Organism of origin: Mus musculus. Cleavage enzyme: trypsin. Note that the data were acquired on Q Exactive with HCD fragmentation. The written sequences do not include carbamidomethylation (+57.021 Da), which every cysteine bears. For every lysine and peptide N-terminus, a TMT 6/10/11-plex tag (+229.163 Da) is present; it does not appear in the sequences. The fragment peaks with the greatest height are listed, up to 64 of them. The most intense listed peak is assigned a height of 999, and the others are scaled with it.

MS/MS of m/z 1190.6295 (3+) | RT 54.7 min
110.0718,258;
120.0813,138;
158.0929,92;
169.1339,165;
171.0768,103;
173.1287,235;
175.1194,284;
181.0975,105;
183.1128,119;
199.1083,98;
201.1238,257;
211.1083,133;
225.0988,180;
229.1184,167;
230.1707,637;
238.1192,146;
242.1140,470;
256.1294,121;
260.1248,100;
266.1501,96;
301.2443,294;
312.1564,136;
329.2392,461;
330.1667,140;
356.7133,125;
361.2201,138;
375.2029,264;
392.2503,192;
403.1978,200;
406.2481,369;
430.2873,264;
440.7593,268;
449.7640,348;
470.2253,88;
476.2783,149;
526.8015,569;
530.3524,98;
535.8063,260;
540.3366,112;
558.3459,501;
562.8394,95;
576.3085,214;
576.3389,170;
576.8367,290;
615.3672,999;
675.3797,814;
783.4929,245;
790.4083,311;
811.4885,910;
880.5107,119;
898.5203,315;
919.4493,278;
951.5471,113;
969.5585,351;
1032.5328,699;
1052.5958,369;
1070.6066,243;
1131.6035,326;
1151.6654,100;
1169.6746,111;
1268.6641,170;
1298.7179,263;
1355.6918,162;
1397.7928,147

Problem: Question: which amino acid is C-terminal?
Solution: Residue: arginine (R).

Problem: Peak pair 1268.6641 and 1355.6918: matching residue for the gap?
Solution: Observed 87.0277, residue mass 87.0320, matched to serine (S).

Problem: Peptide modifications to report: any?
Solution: None.

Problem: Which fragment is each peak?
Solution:
y1 +R: 175.1194
y3 +SV: 361.2201
y5 +SQ: 576.3085
y6 +V: 675.3797
y7 +D: 790.4083
y8 +E: 919.4493
y9 +L: 1032.5328
y10 +V: 1131.6035
y11 +H: 1268.6641
y12 +S: 1355.6918
b1 +V: 329.2392
b2 +T: 430.2873
b3 +Q: 558.3459
b4 +G: 615.3672
b6 +PV: 811.4885
b7 +S: 898.5203
b8 +A: 969.5585
b9 +T: 1070.6066
b10 +V: 1169.6746
b11 +E: 1298.7179
b12 +V: 1397.7928
y1-NH3: 158.0929
b3-H2O: 540.3366
b7-H2O: 880.5107
b8-H2O: 951.5471
b9-H2O: 1052.5958
b10-H2O: 1151.6654
a1: 301.2443
a3: 530.3524
a6: 783.4929
int(TV-CO): 173.1287
int(PT-H2O): 181.0975
int(TV-H2O): 183.1128
int(PT): 199.1083
int(TV): 201.1238
int(VE-H2O): 211.1083
int(SH): 225.0988
int(VE): 229.1184
int(PTG-H2O): 238.1192
int(SAT-H2O): 242.1140
int(PTG): 256.1294
int(SAT): 260.1248
int(TVE-H2O): 312.1564
int(TVE): 330.1667
int(FVQ): 375.2029
int(PTGF): 403.1978
H immonium: 110.0718
F immonium: 120.0813
whole tag: 230.1707

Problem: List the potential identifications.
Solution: VTQGPVSATVEVTSPTGFVQSHVLEDVSQSVR - 0.99

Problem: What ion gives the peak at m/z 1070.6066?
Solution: m/z 1070.6066 = b9; the first 9 residues (VTQGPVSAT), charge 1+.

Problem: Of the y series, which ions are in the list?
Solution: y1, y3, y5, y6, y7, y8, y9, y10, y11 and y12.

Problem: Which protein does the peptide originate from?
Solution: Synemin (Synm, Q70IV5), residues 1094 to 1125.

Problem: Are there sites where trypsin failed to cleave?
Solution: No missed cleavages.